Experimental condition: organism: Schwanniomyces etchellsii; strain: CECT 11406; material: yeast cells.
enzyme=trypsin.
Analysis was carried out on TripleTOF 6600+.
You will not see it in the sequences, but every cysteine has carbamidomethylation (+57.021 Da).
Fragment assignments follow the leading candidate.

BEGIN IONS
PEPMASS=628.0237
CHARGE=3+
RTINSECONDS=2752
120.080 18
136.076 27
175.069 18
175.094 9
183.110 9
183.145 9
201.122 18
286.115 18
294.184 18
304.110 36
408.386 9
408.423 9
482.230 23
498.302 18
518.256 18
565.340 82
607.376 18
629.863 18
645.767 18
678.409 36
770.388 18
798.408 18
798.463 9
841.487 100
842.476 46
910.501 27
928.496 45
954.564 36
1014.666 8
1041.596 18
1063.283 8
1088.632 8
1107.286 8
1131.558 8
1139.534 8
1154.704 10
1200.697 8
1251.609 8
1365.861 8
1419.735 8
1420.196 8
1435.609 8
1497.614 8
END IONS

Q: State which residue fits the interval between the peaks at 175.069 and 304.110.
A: The gap is 129.041, which matches glutamate (E), residue mass 129.043.

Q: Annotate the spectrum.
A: 120.080 -> immonium F, 136.076 -> immonium Y, 175.069 -> b2+, 294.184 -> y2+, 304.110 -> b3+, 518.256 -> b5+, 565.340 -> y5+, 678.409 -> y6+, 841.487 -> y7+, 910.501 -> b9-H2O+, 928.496 -> b9+, 954.564 -> y8+, 1041.596 -> b10+, 1154.704 -> y10+

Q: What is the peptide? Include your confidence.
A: {"SSEITPLSLLYIGTIFK": "99%"}

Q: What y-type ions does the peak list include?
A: y2, y5, y6, y7, y8 and y10.